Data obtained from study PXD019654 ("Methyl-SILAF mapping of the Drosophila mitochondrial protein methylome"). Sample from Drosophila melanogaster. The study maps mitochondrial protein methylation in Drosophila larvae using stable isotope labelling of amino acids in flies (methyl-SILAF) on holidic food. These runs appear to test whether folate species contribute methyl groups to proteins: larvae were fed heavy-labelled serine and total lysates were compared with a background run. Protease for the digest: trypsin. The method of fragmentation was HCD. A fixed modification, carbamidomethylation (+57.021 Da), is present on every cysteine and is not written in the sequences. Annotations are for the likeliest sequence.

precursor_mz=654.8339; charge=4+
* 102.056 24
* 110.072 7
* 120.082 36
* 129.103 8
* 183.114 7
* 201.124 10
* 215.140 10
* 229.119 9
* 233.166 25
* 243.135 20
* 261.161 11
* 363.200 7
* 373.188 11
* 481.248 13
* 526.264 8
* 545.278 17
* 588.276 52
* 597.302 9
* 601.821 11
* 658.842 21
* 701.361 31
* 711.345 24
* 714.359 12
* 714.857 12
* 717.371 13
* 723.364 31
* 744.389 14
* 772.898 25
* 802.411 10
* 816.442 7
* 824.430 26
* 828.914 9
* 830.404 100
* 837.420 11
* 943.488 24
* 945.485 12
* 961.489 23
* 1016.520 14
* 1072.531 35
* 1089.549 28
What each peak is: {"b7": 830.404, "b5": 588.276, "b9": 1072.531, "b6": 701.361, "y13^2": 723.364, "y10": 1089.549, "y7": 824.430, "y14^2": 772.898, "b8": 943.488, "y6": 711.345, "imm E": 102.056, "y8": 961.489, "y12^2": 658.842, "int(LE)": 243.135, "y10^2": 545.278, "y8^2": 481.248, "y13-18^2": 714.359, "y13-17^2": 714.857, "y11^2": 601.821, "y15^2": 837.420, "int(DL-28)": 201.124, "a7": 802.411, "int(LE-28)": 215.140, "int(DL)": 229.119, "y5": 597.302, "y15-17^2": 828.914, "y4": 526.264, "imm H": 110.072, "y3": 363.200}
Suggested sequence: RSQTDLELEVENLGAHLNAYTSR 99%
Modifications: none; Molecular formula: C110H178N34O40; Error: +4.8 ppm; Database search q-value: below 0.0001; Source protein: Mitochondrial-processing peptidase subunit beta (UQCR-C1, Q9VFF0); Observed mass: 2615.306 Da; Order taken from the database: R1-D5, G14-A15, T21-R23